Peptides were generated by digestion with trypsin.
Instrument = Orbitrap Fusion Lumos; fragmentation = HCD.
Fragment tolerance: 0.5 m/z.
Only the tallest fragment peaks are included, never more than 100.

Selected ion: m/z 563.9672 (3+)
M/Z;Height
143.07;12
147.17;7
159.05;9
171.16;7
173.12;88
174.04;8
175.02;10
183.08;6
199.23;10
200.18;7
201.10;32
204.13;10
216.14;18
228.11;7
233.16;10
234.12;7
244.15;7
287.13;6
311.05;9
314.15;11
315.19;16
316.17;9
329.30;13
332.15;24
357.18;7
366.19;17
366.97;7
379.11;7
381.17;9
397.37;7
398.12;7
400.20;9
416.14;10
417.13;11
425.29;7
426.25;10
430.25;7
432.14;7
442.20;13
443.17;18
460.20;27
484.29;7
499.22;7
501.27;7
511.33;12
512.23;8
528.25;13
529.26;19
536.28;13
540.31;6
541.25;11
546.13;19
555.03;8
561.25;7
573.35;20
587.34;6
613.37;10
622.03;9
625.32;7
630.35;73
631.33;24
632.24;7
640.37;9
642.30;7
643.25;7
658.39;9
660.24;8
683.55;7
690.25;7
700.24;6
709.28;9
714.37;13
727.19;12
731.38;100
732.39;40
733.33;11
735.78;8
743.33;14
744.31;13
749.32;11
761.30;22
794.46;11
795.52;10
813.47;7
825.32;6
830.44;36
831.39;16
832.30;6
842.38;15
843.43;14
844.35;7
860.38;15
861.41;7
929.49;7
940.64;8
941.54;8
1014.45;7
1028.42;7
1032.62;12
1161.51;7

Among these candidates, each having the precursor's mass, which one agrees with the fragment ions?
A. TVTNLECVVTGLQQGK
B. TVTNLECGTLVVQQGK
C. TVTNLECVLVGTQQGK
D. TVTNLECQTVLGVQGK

A, namely TVTNLECVVTGLQQGK. b and y ions matched to peaks: 21 for A, 14 for B, 16 for C and 15 for D.

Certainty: 0.99
Peak identities: 147.17 y1 | 173.12 a2 | 183.08 b2-H2O | 201.10 b2 | 204.13 y2 | 287.13 y5++ | 314.15 y3-H2O | 332.15 y3 | 366.19 y7++ | 398.12 b4-H2O | 416.14 b4 | 442.20 y4-H2O | 443.17 y4-NH3 | 460.20 y4 | 501.27 a5 | 511.33 b5-H2O | 529.26 b5 | 573.35 y5 | 630.35 y6 | 631.33 y6 iso1 | 640.37 b6-H2O | 658.39 b6 | 714.37 y7-NH3 | 731.38 y7 | 732.39 y7 iso1 | 743.33 b7-H2O | 761.30 b7 | 830.44 y8 | 831.39 y8 iso1 | 842.38 b8-H2O | 860.38 b8 | 861.41 b8 iso1 | 929.49 y9 | 1032.62 y10 | 1161.51 y11